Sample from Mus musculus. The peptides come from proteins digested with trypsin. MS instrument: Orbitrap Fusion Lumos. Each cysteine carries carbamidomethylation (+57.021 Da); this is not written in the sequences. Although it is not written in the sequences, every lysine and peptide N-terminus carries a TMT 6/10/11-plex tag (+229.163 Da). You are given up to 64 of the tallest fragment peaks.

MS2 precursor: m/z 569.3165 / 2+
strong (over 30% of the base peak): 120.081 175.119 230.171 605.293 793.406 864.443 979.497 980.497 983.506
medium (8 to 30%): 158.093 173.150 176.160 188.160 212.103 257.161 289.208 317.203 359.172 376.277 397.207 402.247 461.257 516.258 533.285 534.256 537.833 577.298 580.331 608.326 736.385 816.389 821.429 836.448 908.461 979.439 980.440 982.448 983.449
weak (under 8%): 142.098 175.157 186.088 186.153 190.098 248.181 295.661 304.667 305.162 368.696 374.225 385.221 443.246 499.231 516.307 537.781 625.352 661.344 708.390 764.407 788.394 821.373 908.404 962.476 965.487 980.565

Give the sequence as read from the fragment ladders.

Precursor record: m/z 569.3165 | charge 2+ | neutral mass 1136.618 Da.

Take water plus a proton (19.018) as the start and read the y series from the C-terminus:
y1 175.119: +156.101 = R
y? 402.247: +227.128 = a gap that could be A + R, or L/I + N, or Q + V
y? 764.407: +362.160 = unidentified residues
y? 821.429: +57.022 = G
From the final y ion to the full peptide (MH+): 316.20 = S with the terminal +229.16

Series: b; read from: N-terminus; start: a proton (1.007):
b1 317.203: +316.196 = S with the terminal +229.16
b2 374.225: +57.022 = G
b3 461.257: +87.032 = S
b4 608.326: +147.069 = F
b5 736.385: +128.059 = Q
b6 793.406: +57.021 = G
b7 864.443: +71.037 = A
What is left from the last b ion to MH+ less water: 255.17 = a gap that could be R + V

From b 864.443, y 175.119 and the neutral mass: 99.07 = V

The sequence assigned to this spectrum is SGSFQGAVR, and its computed mass is 1136.614 Da.

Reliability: 0.99
Marked peaks:
120.08,imm F
158.09,y1-NH3
175.12,y1
230.17,tag ion
257.16,y2-NH3
289.21,a1
317.20,b1
374.23,b2
385.22,y4-NH3
402.25,y4
443.25,b3-H2O
461.26,b3
580.33,a4
608.33,b4
708.39,a5
736.39,b5
764.41,y7
793.41,b6
821.43,y8
836.45,a7
864.44,b7
Likely interfering peptide: SCGAPNFR (2+), giving y4 533.29, b3 534.26, b4 605.29, y6 661.34, b6 816.39, y7 821.37